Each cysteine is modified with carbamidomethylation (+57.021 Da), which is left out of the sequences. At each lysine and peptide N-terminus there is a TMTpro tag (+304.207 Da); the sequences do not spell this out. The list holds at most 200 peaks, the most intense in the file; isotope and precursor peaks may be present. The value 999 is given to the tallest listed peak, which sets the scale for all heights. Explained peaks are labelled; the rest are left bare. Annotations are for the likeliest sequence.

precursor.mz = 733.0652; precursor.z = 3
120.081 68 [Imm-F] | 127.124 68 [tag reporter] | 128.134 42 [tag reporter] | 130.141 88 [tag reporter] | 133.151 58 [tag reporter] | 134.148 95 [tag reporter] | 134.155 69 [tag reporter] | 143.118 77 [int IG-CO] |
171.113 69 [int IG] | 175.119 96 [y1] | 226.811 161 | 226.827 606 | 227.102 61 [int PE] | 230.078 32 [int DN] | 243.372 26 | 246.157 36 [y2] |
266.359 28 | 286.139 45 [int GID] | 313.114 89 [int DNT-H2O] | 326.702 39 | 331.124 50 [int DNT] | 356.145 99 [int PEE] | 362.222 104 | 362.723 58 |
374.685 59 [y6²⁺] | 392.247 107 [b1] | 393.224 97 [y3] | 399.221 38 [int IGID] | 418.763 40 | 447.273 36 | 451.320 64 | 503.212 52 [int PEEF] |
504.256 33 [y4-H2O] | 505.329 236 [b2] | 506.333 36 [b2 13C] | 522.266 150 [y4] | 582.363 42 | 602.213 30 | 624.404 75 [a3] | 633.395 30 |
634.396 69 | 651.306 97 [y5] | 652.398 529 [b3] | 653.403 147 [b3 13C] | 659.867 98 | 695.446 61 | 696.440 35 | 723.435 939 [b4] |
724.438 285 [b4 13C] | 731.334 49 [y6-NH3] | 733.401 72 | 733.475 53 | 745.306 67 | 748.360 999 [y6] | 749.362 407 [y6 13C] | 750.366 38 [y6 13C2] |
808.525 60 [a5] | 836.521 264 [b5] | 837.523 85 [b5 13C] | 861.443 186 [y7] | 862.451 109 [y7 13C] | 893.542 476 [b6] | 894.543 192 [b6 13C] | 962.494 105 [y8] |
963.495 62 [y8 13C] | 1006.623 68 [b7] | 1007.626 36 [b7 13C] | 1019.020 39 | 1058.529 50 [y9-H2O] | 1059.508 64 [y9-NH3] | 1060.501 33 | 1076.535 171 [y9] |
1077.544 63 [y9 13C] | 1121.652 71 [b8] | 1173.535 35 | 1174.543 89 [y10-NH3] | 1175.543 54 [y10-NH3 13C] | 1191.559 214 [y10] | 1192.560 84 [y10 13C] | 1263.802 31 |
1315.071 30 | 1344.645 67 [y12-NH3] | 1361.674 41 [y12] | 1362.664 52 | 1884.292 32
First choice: SLFAIGIDNTLPEEFAR
Posterior probability: 99%
Other possibilities: -
Modified residues: only the fixed ones
Elemental formula: C94[13C]7H158N22[15N]2O30
Calculated mass: 2196.1751 Da
Precursor mass error: -0.6 ppm
Cleavages seen: 16 of 16
Precursor neutral mass: 2196.174 Da
Order not shown by the fragments: none

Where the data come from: Proteins were proteolysed with trypsin. Instrument: Orbitrap Fusion Lumos.